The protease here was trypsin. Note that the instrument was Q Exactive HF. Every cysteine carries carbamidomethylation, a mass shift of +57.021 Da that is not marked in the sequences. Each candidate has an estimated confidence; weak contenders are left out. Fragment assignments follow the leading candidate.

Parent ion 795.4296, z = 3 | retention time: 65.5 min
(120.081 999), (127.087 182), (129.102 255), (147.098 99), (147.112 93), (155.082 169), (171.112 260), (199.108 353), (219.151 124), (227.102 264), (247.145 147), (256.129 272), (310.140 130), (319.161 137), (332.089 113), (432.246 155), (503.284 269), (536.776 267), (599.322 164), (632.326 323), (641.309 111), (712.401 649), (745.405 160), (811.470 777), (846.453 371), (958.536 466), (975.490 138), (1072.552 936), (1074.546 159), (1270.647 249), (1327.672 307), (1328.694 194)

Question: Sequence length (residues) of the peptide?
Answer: Length: 23 residues.

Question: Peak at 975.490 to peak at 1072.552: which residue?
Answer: Taking the difference yields 97.062, in agreement with proline (P), residue mass 97.053.

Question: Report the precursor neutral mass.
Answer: 2383.267 Da = 3 × (m/z − 1.00728).

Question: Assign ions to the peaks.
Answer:
147.112,y1 +K
319.161,y3 +GD
432.246,y4 +L
503.284,y5 +A
632.326,y6 +E
745.405,y7 +I
846.453,y8 +T
975.490,y9 +E
1072.552,y10 +P
536.776,y10²⁺
1270.647,y12 +PT
1327.672,y13 +G
599.322,b6
712.401,b7 +I
811.470,b8 +V
958.536,b9 +F
129.102,y1-H2O
127.087,internal GP-CO
155.082,internal GP
171.112,internal GI
199.108,internal PT
219.151,internal VF-CO
227.102,internal PE
247.145,internal VF
256.129,internal GPT
120.081,F immonium

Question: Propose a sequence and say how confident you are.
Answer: KVENAGIVFVGPTPETIEALGDK [99%]